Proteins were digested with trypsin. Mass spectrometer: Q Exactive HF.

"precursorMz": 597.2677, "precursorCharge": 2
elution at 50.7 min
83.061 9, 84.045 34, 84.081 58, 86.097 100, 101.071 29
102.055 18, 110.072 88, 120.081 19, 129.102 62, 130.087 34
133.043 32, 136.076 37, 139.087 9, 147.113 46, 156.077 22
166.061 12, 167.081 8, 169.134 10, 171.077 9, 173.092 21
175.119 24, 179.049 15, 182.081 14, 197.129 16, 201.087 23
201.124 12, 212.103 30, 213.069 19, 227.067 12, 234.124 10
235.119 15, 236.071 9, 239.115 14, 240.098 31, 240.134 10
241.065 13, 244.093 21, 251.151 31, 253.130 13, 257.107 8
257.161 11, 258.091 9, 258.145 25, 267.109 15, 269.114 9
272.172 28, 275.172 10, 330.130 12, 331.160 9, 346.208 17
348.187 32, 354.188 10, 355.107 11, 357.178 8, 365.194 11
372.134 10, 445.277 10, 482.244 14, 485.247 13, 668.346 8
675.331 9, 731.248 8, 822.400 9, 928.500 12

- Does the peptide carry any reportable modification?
  Yes, this peptide has carbamidomethylation on C1.

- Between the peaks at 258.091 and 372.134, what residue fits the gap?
  That is a gap of 114.043, so it matches asparagine (N) (residue mass 114.043).

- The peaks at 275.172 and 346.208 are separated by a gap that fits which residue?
  The gap comes to 71.036. The residue that fits is alanine (A), residue mass 71.037.

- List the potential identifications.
  - C[Carbamidomethyl]PNFDDVAQK (prob. 0.99)

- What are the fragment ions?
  {"147.113": "y1", "275.172": "y2", "346.208": "y3", "445.277": "y4", "675.331": "y6", "822.400": "y7", "258.091": "b2", "372.134": "b3", "129.102": "y1-H2O", "130.087": "y1-NH3", "257.161": "y2-H2O", "258.145": "y2-NH3", "355.107": "b3-NH3", "731.248": "b6-H2O", "133.043": "a1", "84.045": "immonium Q-NH3", "84.081": "immonium K-NH3", "101.071": "immonium Q", "120.081": "immonium F"}

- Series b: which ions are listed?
  b2 and b3.

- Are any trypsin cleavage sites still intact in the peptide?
  No, none.

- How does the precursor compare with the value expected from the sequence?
  The calculated value is m/z 597.2664, and the resulting error is +2.2 ppm.

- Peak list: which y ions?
  y1, y2, y3, y4, y6 and y7.